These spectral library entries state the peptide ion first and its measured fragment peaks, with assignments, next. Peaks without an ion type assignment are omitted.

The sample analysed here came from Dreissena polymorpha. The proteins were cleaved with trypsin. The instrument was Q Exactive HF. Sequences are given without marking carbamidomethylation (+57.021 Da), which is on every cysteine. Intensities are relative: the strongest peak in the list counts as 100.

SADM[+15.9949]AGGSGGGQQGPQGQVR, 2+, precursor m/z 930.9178
175.118 19 y1+
274.103 26 b3+
421.137 24 b4+
459.266 22 y4+
741.392 60 y7+
869.456 54 y8+
1111.562 22 y11+
1168.588 64 y12+
1255.604 25 y13+
1312.638 34 y14+
1369.656 100 y15+
1440.684 24 y16+
1441.695 30 y16+ 13C
Estimated probability: 0.99

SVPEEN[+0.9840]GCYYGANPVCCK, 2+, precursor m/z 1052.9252
159.113 17 a2+
199.108 28 internal PE-CO
227.103 54 internal PE
307.143 29 y2+
321.069 7 internal CC
356.146 44 internal PEE
450.149 7 y3-NH3+
467.174 65 y3+
471.171 30 internal PEEN[+0.9840]
566.243 7 y4+
663.296 100 y5+
688.223 8 internal PEEN[+0.9840]GC
777.339 28 y6+
848.375 9 y7+
905.398 52 y8+
959.877 12 y16++
1068.459 35 y9+
1231.525 20 y10+
1391.561 8 y11+
1448.578 22 y12+
1563.602 18 y13+
1692.657 10 y14+
Estimated probability: 0.99